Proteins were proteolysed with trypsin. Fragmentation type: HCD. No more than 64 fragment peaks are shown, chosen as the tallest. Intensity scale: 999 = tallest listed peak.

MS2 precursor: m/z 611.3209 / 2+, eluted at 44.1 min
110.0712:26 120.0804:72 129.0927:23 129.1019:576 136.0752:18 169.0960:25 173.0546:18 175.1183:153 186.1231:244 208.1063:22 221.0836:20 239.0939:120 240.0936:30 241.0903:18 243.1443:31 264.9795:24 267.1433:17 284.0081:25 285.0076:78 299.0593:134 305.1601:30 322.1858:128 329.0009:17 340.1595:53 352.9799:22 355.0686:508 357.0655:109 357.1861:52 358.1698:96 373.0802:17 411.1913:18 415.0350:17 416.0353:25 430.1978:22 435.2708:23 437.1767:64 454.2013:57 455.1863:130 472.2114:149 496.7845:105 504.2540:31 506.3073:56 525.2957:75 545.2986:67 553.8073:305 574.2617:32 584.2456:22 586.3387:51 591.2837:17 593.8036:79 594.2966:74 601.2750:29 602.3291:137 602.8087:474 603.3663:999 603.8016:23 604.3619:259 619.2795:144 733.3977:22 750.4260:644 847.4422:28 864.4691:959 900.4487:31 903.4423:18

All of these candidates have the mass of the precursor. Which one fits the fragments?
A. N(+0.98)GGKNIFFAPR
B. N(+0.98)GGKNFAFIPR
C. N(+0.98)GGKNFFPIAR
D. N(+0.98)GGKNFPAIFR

D, N(+0.98)GGKNFPAIFR. Ion matches (b and y): 9 for A, 11 for B, 11 for C and 14 for D.

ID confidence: 99%
Peak assignments:
120.08  imm. F
169.10  internal PA
173.05  b2
175.12  y1
186.12  internal GK
243.14  internal KN
305.16  y2-NH3
322.19  y2
340.16  b4-H2O
357.19  internal GGKN
358.17  b4
435.27  y3
454.20  b5-H2O
455.19  b5-NH3
472.21  b5
496.78  y8++
506.31  y4
525.30  y9++
545.30  y10-NH3++
553.81  y10++
586.34  y5-NH3
591.28  a6
601.28  b6-H2O
602.81  precursor-NH3++
619.28  b6
733.40  y6-NH3
750.43  y6
847.44  y7-NH3
864.47  y7
900.45  b9